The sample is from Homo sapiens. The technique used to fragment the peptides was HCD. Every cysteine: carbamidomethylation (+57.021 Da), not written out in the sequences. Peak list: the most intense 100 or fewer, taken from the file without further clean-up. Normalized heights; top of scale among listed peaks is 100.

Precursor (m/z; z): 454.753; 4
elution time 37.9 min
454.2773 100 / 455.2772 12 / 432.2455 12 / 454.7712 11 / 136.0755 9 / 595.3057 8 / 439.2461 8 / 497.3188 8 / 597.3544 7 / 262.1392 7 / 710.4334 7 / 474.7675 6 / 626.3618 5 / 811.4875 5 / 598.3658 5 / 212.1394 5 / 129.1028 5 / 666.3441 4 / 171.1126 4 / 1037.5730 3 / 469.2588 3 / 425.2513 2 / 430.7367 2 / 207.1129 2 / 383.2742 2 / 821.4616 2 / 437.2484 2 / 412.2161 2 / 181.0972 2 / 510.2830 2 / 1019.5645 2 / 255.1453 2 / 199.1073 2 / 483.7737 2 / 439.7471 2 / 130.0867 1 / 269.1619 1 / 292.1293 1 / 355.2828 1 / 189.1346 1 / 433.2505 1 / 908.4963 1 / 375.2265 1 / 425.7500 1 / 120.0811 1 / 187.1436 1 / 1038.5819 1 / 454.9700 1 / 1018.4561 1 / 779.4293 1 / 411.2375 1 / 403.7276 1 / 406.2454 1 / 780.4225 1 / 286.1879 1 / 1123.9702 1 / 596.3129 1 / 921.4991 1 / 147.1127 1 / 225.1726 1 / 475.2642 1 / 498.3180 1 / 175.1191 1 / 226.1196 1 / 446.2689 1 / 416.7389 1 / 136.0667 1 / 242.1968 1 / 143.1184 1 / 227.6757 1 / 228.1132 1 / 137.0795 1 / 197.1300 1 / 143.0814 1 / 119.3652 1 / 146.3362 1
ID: RIINEPTAAAIAYGLDK - high, 99%
Elemental formula: C81H134N22O25; Theoretical neutral mass: 1814.9890 Da; Intensity explained: 39%; Observed mass: 1814.983 Da
Labelled peaks: 129.1028 -> y1-H2O, 130.0867 -> y1-NH3, 136.0755 -> immonium Y, 137.0795 -> immonium Y isotope, 143.0814 -> int(AA), 143.1184 -> int(GL-CO), 147.1127 -> y1, 171.1126 -> int(GL), 181.0972 -> int(PT-H2O), 199.1073 -> int(PT), 242.1968 -> a2, 262.1392 -> y2, 292.1293 -> int(AYG), 355.2828 -> a3, 375.2265 -> y3, 383.2742 -> b3, 403.7276 -> b7-H2O(2+), 412.2161 -> int(PTAAA), 432.2455 -> y4, 433.2505 -> y4 isotope, 439.2461 -> b8-H2O(2+), 439.7471 -> b8-H2O(2+) isotope, 474.7675 -> b9-H2O(2+), 483.7737 -> b9(2+), 497.3188 -> b4, 498.3180 -> b4 isotope, 510.2830 -> b10-H2O(2+), 595.3057 -> y5, 596.3129 -> y5 isotope, 598.3658 -> a5, 626.3618 -> b5, 666.3441 -> y6, 779.4293 -> y7, 908.4963 -> prec(2+), 921.4991 -> y9, 1019.5645 -> b10-H2O, 1037.5730 -> b10, 1038.5819 -> b10 isotope